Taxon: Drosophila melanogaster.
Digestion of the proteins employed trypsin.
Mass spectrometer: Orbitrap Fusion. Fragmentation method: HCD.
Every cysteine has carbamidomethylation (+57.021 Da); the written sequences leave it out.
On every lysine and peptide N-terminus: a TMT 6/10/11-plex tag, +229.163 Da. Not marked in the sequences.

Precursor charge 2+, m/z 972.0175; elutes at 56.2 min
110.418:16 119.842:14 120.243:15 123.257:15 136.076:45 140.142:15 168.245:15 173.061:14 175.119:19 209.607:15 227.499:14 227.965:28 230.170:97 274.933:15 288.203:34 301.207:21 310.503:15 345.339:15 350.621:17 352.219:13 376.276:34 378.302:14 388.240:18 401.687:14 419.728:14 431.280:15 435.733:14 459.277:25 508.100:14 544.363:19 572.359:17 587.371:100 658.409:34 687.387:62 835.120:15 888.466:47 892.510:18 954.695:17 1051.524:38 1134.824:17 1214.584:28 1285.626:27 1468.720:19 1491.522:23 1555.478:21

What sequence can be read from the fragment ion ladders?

Precursor m/z 972.0175, charge 2+, neutral mass 1942.020 Da.

y ions, from the C-terminus, starting at water plus a proton (19.018):
y1 376.276: +357.258 = K(+229.16)
y3 587.371: +211.095 = perhaps N + P (order unknown)
y4 658.409: +71.038 = A
y6 892.510: +234.101 = perhaps A + Y, or F + S, or H + P (order unknown)
Subtract the last y ion from the whole peptide (MH+): 1050.52 = unidentified residues

b series, read from the N-terminus, starting from a proton (1.007):
b1 301.207: +300.200 = A with the terminal +229.16
b2 388.240: +87.033 = S
b3 459.277: +71.037 = A
b4 572.359: +113.082 = L/I
b5 687.387: +115.028 = D
b7 888.466: +201.079 = perhaps N + S (order unknown)
b8 1051.524: +163.058 = Y
b9 1214.584: +163.060 = Y
b10 1285.626: +71.042 = A

What the steps support is ASALD[201.079]YYAA[211.095]K; they leave the rest open. Each L may be isoleucine.

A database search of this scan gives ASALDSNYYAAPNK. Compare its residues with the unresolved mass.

201.079 Da is SN, whose residues add up to 201.075.
211.095 Da is PN, whose residues add up to 211.096.
The whole peptide comes to 1942.020 Da, against 1942.020 measured.

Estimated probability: 99%
Identified fragments: y_1 376.28 | y_3 587.37 | y_4 658.41 | y_6 892.51 | b_1 301.21 | b_2 388.24 | b_3 459.28 | b_4 572.36 | b_5 687.39 | b_7 888.47 | b_8 1051.52 | b_9 1214.58 | b_10 1285.63 | a_3 431.28 | a_4 544.36 | immonium Y 136.08 | cleaved tag 230.17